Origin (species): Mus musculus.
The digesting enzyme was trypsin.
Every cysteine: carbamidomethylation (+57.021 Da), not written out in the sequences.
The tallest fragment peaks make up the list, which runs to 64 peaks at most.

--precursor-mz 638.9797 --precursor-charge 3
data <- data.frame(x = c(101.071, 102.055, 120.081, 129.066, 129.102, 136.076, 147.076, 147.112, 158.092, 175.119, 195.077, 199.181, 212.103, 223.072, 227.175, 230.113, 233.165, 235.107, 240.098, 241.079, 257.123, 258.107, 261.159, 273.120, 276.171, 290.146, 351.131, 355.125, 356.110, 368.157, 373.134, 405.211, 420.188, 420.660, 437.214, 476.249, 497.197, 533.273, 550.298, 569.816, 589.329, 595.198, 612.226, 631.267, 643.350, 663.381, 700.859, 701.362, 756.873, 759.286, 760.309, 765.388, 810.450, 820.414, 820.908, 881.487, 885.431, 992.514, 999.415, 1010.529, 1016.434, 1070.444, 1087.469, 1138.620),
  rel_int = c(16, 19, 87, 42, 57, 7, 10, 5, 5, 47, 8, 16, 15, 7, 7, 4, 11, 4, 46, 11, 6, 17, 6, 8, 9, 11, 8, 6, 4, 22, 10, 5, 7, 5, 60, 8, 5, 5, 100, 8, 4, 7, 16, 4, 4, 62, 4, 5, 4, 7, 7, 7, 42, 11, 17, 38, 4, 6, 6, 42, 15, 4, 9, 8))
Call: EQQEDFKEAFLLFDR
Reliability: confident
Modifications: none
Formula: C87H127N21O28
Monoisotopic mass: 1913.9159 Da
Precursor mass error: +0.7 ppm
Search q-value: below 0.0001
Protein match: Myosin light chain 1/3, skeletal muscle isoform (Myl1, P05977)
Position in protein: 44-58
Taxon: Mus musculus
Observed mass: 1913.917 Da
Labelled peaks:
| m/z | ion |
|---|---|
| 550.298 | y4 |
| 120.081 | imm. F |
| 663.381 | y5 |
| 437.214 | y3 |
| 175.119 | y1 |
| 240.098 | b2-H2O |
| 810.450 | y6 |
| 1010.529 | y8 |
| 881.487 | y7 |
| 368.157 | b3-H2O |
| 102.055 | a1 |
| 258.107 | b2 |
| 820.908 | y13-NH3++ |
| 199.181 | int. LL-CO |
| 101.071 | imm. Q |
| 612.226 | b5-H2O |
| 1016.434 | b8-H2O |
| 233.165 | int. FL-CO |
| 241.079 | b2-NH3 |
| 290.146 | y2 |
| 820.414 | y13-H2O++ |
| 373.134 | int. QED |
| 276.171 | int. FK |
| 1087.469 | b9-H2O |
| 569.816 | y9++ |
| 1138.620 | y9 |
| 476.249 | int. FKEA |
| 273.120 | y2-NH3 |
| 420.188 | y3-NH3 |
| 765.388 | y12++ |
| 227.175 | int. LL |
| 355.125 | int. QED-H2O |
| 261.159 | int. FL |
| 992.514 | y8-H2O |
| 257.123 | int. QQ |
| 497.197 | b4-H2O |
| 405.211 | int. FKE |
| 158.092 | y1-NH3 |
| 533.273 | y4-NH3 |
| 701.362 | y11++ 13C |
| 643.350 | y10++ |
| 700.859 | y11++ |
| 230.113 | a2 |
| 756.873 | y12-NH3++ |